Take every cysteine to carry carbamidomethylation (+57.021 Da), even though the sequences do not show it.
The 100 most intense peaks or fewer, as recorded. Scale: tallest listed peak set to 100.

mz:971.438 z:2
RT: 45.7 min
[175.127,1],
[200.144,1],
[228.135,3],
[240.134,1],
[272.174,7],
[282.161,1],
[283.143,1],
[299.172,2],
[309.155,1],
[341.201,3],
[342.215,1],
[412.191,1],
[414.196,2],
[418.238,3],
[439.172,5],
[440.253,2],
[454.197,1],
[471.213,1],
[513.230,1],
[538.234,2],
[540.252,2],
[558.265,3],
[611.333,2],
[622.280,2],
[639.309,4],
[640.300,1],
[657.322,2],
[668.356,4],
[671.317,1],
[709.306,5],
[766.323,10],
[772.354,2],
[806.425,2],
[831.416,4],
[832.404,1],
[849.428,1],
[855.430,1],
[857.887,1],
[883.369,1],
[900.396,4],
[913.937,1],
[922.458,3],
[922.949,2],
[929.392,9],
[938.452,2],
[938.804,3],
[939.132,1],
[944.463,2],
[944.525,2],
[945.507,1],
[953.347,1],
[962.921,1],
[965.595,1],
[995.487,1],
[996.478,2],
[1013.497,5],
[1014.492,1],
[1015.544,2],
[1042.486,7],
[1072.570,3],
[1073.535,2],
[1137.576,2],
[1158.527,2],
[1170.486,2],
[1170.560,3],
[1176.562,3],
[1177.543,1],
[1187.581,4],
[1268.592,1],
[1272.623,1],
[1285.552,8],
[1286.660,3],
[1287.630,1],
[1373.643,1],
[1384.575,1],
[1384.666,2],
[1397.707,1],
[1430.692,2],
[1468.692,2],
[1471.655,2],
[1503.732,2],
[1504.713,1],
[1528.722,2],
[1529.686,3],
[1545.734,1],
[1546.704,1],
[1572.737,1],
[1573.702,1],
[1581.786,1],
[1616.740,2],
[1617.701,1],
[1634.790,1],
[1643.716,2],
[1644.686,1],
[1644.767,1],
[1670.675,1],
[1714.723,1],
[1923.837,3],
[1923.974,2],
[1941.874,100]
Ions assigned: {"200.144": "a2", "228.135": "b2", "272.174": "y2", "299.172": "b3", "341.201": "y3-H3PO4", "414.196": "b4", "439.172": "y3", "440.253": "y4-H3PO4", "454.197": "b5-NH3", "471.213": "b5", "513.230": "y9-NH3^2+", "538.234": "y4", "540.252": "b6-H2O", "558.265": "b6", "611.333": "y6-H3PO4", "639.309": "b7-H2O", "640.300": "b7-NH3", "657.322": "b7", "668.356": "y7-H3PO4", "709.306": "y6", "766.323": "y7", "772.354": "b8", "831.416": "y8-H3PO4", "857.887": "y17^2+", "883.369": "b10-NH3", "900.396": "b10", "922.458": "precursor-H3PO4^2+", "929.392": "y8", "962.921": "precursor-NH3^2+", "995.487": "b11-H2O", "996.478": "b11-NH3", "1013.497": "b11", "1014.492": "b11 isotope", "1015.544": "y10-H3PO4", "1042.486": "y9", "1072.570": "y11-H3PO4", "1158.527": "b12-H2O", "1176.562": "b12", "1187.581": "y12-H3PO4", "1285.552": "y12", "1286.660": "y13-H3PO4", "1430.692": "y15-H3PO4", "1471.655": "y14", "1503.732": "b16", "1545.734": "y16-H3PO4", "1572.737": "b17-H3PO4", "1616.740": "y17-H3PO4", "1643.716": "y16", "1670.675": "b17", "1714.723": "y17", "1941.874": "precursor"}
Best match: NLADGSVDGALYGGNVS(ph)PR (99%)
Matched intensity: 78%
Precursor neutral mass: 1940.861 Da
Residues the ladder does not order: N1-L2, G9-A10, G14-N15, P18-R19

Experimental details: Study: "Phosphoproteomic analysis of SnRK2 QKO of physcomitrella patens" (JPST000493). The study looks for phosphoproteins that act downstream of SnRK2 protein kinases in abscisic acid (ABA) signalling in the moss Physcomitrella patens. Phosphoproteomes of a SnRK2 quadruple knockout mutant were measured by label-free LC-MS/MS, presumably alongside wild type. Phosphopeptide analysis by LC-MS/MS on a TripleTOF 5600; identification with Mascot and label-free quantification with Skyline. Conditions of this sample: organism: Physcomitrella patens. Proteolytic enzyme: trypsin. Which instrument? TripleTOF 5600.